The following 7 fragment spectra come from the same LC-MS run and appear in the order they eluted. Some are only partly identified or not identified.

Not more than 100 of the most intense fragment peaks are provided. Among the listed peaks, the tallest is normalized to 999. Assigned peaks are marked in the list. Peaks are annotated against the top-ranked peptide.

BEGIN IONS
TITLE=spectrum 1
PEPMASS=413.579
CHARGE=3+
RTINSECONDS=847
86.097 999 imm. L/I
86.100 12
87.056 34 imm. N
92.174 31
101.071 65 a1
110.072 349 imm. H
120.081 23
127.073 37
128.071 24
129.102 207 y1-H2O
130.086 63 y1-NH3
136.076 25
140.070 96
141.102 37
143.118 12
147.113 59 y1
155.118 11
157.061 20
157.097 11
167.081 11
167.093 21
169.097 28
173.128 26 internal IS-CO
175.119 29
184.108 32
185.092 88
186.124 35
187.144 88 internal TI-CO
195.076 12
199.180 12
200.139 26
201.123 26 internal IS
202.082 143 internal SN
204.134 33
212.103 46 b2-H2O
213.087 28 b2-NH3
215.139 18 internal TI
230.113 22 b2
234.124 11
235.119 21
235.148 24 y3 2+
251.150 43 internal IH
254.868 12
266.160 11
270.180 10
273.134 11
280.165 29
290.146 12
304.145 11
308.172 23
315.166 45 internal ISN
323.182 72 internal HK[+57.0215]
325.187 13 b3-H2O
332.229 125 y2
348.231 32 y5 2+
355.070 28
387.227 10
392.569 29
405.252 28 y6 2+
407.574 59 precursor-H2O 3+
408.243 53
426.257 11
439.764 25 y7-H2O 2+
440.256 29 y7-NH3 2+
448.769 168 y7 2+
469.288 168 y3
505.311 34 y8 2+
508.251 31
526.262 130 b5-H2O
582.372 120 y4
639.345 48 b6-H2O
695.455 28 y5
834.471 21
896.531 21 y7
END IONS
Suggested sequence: QTISNIIHK[+57.0215]K (more likely than not, 75%) / something unlisted (less likely, 25%)

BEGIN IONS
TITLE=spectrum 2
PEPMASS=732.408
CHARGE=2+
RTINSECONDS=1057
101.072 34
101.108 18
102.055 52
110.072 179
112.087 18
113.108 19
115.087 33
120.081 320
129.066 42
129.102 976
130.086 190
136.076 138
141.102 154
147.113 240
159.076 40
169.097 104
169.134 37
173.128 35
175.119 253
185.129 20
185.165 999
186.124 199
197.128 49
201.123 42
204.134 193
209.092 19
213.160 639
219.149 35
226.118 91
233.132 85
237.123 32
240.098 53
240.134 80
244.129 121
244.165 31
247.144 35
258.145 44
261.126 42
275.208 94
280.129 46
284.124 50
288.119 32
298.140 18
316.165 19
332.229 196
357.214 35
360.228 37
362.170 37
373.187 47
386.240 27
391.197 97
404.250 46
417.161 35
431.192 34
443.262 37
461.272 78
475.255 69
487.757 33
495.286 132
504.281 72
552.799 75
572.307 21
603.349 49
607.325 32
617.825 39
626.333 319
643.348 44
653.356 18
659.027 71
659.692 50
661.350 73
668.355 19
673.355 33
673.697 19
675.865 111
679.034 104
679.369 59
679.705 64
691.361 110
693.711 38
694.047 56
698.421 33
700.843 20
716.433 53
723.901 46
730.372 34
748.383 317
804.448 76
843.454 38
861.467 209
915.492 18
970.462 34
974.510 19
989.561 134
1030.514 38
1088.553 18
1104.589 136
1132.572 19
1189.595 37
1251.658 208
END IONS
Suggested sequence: no peptide assigned

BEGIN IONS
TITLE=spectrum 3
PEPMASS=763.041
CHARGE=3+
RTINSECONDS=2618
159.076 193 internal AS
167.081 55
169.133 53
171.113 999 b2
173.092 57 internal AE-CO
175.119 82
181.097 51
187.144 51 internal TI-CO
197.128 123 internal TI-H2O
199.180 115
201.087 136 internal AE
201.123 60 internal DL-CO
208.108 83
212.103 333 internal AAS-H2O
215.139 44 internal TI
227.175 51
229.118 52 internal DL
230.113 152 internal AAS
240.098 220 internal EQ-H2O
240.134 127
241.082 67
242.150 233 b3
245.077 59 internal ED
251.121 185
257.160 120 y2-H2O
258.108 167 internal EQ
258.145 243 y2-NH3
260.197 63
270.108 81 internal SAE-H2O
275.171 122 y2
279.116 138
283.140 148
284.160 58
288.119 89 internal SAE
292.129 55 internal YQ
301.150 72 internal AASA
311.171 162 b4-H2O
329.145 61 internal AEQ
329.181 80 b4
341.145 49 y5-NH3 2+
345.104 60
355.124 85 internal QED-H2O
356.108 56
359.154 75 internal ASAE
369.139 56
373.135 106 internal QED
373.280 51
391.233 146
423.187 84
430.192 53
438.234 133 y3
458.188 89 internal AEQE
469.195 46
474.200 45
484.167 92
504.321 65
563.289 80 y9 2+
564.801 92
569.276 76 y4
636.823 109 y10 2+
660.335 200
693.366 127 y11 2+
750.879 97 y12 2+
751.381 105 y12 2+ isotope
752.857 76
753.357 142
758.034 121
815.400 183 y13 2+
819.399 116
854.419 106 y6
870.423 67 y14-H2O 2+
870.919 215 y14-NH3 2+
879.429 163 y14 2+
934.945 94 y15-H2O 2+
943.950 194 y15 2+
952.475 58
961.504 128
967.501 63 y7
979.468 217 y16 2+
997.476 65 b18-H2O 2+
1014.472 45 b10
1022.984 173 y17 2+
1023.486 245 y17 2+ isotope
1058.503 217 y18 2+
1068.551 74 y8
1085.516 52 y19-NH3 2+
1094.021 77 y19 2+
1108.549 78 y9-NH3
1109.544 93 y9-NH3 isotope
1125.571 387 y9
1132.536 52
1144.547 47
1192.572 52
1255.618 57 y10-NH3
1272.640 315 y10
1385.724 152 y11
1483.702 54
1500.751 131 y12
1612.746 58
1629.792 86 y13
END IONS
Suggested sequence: VAASAEQEDLFGTIREMYQK picked at isotope +1 (almost certain, 99%)

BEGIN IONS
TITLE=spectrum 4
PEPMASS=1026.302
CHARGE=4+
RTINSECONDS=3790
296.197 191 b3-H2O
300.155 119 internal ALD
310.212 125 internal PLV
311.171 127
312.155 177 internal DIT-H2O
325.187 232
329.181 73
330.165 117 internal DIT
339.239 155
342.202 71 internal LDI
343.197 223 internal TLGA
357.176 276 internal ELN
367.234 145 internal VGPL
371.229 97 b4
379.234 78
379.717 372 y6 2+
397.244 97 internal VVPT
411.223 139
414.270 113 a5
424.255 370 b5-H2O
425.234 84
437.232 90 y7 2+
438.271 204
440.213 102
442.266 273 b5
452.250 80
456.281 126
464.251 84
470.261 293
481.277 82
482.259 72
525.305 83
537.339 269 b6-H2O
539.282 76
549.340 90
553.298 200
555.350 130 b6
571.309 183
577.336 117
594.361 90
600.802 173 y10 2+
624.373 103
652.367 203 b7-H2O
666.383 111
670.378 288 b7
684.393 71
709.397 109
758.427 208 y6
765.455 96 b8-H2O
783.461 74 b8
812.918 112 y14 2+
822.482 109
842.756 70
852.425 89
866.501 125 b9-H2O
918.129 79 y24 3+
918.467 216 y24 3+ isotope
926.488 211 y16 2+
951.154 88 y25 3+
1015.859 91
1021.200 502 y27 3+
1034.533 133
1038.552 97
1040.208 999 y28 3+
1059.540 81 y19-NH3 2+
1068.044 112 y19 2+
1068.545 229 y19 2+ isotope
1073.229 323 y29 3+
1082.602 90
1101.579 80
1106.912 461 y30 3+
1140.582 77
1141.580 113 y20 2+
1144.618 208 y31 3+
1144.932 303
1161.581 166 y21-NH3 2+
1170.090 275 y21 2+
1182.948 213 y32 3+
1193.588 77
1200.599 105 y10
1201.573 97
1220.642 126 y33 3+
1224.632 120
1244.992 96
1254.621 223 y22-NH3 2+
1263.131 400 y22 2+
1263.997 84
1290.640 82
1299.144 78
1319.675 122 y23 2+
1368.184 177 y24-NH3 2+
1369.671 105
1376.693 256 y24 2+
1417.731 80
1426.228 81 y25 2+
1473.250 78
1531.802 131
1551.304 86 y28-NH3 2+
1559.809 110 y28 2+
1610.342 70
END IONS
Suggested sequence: VTLGALDITVGPLVNIWGFGPEARPEVVPTEDELNARR picked at isotope +1 (almost certain, 99%)

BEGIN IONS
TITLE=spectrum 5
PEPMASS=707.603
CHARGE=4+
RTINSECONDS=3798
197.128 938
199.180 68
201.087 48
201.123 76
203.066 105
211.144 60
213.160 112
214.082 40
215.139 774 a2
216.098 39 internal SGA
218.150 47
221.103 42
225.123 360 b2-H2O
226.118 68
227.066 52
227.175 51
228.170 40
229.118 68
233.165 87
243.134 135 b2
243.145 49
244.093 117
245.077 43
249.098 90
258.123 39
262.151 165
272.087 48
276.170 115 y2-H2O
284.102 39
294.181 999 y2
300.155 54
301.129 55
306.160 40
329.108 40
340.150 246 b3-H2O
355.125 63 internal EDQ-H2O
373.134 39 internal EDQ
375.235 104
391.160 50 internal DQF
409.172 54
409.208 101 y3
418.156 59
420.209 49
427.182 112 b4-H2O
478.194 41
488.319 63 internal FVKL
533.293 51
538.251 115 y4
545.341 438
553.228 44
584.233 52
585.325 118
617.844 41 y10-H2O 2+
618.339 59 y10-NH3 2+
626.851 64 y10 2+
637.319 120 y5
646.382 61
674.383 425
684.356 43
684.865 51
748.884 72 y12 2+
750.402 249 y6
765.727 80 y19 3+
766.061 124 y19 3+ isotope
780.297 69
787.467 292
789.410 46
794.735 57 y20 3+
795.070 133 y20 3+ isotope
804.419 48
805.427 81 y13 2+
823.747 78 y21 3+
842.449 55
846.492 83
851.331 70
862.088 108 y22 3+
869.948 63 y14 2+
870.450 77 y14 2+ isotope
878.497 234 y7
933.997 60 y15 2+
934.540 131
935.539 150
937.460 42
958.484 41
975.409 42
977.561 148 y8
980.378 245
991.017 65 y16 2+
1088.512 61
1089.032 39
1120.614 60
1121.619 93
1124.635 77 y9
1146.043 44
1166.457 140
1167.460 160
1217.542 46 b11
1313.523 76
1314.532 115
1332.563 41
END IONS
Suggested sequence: EIDSSGAWNKEIEDQFVKLVEDFK picked at isotope +1 (almost certain, 99%)

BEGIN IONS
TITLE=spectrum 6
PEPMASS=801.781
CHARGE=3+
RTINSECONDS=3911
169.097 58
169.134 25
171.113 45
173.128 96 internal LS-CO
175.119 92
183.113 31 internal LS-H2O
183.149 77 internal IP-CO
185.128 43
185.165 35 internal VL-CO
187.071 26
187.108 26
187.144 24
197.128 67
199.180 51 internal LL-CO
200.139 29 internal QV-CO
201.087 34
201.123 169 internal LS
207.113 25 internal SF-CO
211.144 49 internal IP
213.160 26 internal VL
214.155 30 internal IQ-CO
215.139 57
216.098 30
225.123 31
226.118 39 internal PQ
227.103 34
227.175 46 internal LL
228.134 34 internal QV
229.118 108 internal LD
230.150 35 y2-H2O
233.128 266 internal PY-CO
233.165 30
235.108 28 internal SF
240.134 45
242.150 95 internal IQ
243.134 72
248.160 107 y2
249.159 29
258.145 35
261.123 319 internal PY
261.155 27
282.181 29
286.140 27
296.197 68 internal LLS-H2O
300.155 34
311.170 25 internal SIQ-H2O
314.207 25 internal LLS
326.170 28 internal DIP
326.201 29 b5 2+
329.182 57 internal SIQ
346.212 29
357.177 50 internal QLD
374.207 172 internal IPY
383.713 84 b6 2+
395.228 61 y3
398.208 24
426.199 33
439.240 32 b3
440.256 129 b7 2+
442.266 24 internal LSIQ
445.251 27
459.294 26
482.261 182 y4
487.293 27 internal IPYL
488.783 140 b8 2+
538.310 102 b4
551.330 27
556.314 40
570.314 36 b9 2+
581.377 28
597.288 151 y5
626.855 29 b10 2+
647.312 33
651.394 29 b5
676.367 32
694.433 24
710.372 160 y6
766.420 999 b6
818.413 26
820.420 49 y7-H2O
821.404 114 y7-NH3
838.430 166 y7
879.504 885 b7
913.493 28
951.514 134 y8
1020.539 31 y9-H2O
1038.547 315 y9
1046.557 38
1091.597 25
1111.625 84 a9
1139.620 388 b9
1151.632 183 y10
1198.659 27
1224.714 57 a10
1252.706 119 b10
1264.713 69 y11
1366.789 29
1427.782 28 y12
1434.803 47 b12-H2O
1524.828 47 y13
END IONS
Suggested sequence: [+57.0215]-RPQVLDIPYLLSIQLDSFTK (about even, 55%) / something unlisted (about even, 45%)

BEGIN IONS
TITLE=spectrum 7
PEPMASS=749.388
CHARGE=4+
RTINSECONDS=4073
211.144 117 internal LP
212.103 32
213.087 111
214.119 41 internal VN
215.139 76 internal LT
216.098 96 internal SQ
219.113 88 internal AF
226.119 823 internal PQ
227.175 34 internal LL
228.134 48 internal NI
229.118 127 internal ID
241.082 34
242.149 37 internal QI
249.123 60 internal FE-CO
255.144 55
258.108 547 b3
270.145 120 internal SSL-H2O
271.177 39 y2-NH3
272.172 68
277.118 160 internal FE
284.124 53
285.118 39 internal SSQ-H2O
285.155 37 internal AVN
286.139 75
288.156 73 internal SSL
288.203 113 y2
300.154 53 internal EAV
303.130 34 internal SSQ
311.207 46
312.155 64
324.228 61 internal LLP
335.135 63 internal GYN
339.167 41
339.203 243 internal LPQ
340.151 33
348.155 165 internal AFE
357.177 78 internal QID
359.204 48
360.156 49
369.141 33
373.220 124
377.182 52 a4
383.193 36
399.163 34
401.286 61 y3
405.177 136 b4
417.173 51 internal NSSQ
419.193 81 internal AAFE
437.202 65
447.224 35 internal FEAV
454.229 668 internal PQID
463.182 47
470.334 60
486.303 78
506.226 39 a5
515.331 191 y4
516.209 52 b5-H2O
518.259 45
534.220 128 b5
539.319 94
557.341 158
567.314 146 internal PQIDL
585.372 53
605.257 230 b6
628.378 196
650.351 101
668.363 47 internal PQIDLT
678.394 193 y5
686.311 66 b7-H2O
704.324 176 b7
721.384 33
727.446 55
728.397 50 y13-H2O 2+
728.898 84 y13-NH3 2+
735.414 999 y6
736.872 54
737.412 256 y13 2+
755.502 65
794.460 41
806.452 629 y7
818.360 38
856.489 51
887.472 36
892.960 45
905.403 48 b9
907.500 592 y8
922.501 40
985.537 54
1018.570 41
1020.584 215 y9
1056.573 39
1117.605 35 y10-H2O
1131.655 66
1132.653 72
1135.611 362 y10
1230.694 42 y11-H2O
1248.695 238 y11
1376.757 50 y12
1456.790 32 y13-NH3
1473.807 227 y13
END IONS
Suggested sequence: DAAFEAVNSSQSSLLPQIDLTAGYNILR picked at isotope +1 (almost certain, 99%)

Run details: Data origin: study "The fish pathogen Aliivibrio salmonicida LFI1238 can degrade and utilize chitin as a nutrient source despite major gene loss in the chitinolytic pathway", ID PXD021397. Species sampled: Aliivibrio salmonicida LFI1238. The study tests whether the fish pathogen Aliivibrio salmonicida LFI1238 can degrade and use chitin despite gene decay in its chitinolytic pathway. Proteomics was done on cultures grown on beta-chitin as the sole carbon source, split into supernatant, cell pellet and substrate-bound fractions, to detect the chitinase and lytic polysaccharide monooxygenases. Proteins were cut into peptides with trypsin. Tandem mass spectra were obtained on Q Exactive by means of HCD fragmentation.